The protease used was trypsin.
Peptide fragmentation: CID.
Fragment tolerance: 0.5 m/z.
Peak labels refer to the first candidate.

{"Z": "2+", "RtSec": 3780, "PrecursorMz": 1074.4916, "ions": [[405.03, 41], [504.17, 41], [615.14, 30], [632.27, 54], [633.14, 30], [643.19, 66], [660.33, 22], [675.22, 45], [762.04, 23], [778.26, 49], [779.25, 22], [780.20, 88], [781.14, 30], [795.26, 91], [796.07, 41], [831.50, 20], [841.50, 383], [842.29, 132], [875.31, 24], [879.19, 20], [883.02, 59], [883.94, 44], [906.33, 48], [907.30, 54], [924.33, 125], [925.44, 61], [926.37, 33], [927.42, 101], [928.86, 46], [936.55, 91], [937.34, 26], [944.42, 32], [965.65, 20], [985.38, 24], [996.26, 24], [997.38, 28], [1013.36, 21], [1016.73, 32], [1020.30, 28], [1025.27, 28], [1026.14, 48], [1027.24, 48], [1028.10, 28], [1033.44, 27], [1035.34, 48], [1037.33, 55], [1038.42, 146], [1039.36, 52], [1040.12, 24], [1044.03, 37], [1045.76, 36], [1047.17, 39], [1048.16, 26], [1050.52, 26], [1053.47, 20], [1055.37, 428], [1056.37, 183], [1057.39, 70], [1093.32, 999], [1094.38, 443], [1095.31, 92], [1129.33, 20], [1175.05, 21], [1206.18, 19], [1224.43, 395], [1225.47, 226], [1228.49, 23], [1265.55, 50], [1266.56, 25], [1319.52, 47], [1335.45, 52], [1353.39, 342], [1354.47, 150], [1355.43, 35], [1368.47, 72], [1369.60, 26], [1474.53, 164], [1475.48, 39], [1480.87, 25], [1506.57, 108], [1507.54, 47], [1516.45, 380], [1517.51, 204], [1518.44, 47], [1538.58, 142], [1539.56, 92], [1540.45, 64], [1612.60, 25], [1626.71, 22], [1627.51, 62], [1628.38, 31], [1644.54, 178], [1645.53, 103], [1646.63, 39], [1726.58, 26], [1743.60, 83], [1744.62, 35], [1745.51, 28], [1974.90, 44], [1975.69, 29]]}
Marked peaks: 780.20 is y7 | 996.26 is y9 +LC | 1093.32 is y10 +P | 1224.43 is y11 +M | 1353.39 is y12 +E | 1516.45 is y13 +Y | 1644.54 is y14 +Q | 1743.60 is y15 +V | 936.55 is y16 2+ +Q | 504.17 is b4 | 632.27 is b5 +Q | 795.26 is b6 +Y | 924.33 is b7 +E | 1055.37 is b8 +M | 1265.55 is b10 +PL | 1368.47 is b11 +C | 1335.45 is y12-H2O | 1627.51 is y14-NH3 | 927.42 is y16-H2O 2+ | 615.14 is b5-NH3 | 778.26 is b6-NH3 | 906.33 is b7-H2O | 907.30 is b7-NH3 | 1037.33 is b8-H2O | 1038.42 is b8-NH3 | 779.25 is b6-NH3 isotope | 781.14 is y7 isotope | 796.07 is b6 isotope | 925.44 is b7 isotope | 1039.36 is b8-NH3 isotope | 1056.37 is b8 isotope | 1094.38 is y10 isotope | 1225.47 is y11 isotope | 1266.56 is b10 isotope | 1354.47 is y12 isotope | 1369.60 is b11 isotope | 1517.51 is y13 isotope | 1628.38 is y14-NH3 isotope | 1645.53 is y14 isotope | 1744.62 is y15 isotope
Proposed peptide: LYQVQYEMPLCDQDSTSK
Confidence: 90%
Not ruled out: none
Mass error: +6.3 ppm | Intensity explained: 66% | Measured neutral mass: 2146.969 Da